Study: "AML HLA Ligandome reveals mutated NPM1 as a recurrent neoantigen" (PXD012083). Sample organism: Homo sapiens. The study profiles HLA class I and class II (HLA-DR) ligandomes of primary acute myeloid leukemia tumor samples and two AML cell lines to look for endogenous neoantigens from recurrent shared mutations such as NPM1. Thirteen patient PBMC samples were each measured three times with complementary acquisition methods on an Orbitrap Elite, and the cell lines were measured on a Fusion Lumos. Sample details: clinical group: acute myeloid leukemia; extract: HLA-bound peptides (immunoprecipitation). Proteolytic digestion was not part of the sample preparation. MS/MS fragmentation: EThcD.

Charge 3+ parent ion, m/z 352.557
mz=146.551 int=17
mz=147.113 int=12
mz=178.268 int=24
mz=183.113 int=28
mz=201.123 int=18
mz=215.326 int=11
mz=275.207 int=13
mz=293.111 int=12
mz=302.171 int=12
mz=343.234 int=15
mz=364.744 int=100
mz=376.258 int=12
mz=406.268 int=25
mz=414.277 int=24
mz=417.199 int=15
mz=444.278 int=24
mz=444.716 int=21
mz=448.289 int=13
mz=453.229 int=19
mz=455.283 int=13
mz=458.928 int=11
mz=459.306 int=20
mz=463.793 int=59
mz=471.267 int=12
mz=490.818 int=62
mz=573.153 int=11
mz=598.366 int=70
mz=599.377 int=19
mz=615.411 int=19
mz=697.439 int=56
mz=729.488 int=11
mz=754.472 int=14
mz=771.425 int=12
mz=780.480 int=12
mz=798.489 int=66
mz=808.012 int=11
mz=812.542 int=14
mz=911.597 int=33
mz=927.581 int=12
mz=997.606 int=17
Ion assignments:
mz,ion
147.113,y1 +K
275.207,y2 +K
376.258,y3 +T
364.744,y6(2+) +PRV
414.277,y7(2+) +V
459.306,z4
615.411,z5 +R
406.268,z7(2+) +VP
455.283,b8(2+)
598.366,c5
697.439,c6 +V
798.489,c7 +T
463.793,c8(2+) +K
812.542,z7+1
201.123,a2
Putative IDs: {"EVVPRVTKK": "very strong"}
Modified residues: none
Theoretical neutral mass: 1054.6499 Da
Intensity explained: 54%
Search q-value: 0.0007
Taxon: Homo sapiens
Order taken from the database: E1-V2